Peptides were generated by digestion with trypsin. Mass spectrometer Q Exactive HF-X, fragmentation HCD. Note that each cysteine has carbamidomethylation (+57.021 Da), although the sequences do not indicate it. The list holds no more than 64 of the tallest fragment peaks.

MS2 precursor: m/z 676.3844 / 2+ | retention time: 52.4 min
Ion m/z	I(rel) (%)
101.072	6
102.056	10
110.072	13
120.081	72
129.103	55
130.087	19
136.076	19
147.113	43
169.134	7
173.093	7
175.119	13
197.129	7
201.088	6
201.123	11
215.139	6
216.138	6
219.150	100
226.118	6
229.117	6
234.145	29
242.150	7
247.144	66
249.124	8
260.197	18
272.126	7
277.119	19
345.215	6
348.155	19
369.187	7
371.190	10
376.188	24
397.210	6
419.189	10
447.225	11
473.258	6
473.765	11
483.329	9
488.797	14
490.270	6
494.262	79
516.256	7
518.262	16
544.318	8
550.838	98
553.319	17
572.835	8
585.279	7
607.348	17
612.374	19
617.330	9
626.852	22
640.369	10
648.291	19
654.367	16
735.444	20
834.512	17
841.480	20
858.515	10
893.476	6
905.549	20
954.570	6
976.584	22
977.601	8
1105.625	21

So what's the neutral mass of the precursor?
The m/z less the proton mass (1.00728), all multiplied by 2, is 1350.754 Da.

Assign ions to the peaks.
147.11: y1 +K
234.15: y2 +S
397.21: y3 +Y
494.26: y4 +P
607.35: y5 +I
735.44: y6 +K
834.51: y7 +V
905.55: y8 +A
976.58: y9 +A
488.80: y9²⁺
1105.63: y10 +E
553.32: y10²⁺
626.85: y11²⁺ +F
247.14: b2 +VF
376.19: b3 +E
447.23: b4 +A
518.26: b5 +A
617.33: b6 +V
858.52: b8 +KI
129.10: y1-H2O
130.09: y1-NH3
216.14: y2-H2O
544.32: y10-H2O²⁺
841.48: b8-NH3
219.15: a2
490.27: a5
173.09: internal-EA-CO
201.09: internal-EA
242.15: internal-AAV
249.12: internal-FE-CO
272.13: internal-EAA
277.12: internal-FE
348.16: internal-FEA
102.06: imm. E
120.08: imm. F
136.08: imm. Y

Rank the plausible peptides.
VFEAAVKIPYSK 99%

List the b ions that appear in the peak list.
b2, b3, b4, b5, b6 and b8.